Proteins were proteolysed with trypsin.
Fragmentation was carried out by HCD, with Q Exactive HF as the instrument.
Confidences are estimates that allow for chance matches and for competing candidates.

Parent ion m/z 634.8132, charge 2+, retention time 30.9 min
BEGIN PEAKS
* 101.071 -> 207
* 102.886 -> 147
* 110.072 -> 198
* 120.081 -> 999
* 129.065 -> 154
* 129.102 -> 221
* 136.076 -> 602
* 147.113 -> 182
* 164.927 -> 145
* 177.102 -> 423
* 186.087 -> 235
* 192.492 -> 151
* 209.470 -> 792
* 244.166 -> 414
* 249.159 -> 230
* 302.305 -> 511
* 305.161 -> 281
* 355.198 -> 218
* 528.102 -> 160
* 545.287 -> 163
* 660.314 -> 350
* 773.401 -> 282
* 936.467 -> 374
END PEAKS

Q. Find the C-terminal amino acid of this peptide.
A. K = lysine.

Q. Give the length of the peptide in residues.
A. A total of 12 residues.

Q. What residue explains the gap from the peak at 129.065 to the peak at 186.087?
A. The interval measures 57.022 and matches glycine (G), residue mass 57.021.

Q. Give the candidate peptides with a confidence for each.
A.
#1 GAGFYLDATEPK (prob. 0.99)

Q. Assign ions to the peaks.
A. 101.071 (a2); 120.081 (F immonium); 129.065 (b2); 129.102 (y1-H2O); 136.076 (Y immonium); 147.113 (y1); 186.087 (b3); 244.166 (y2); 355.198 (y3-H2O); 545.287 (y5); 660.314 (y6); 773.401 (y7); 936.467 (y8)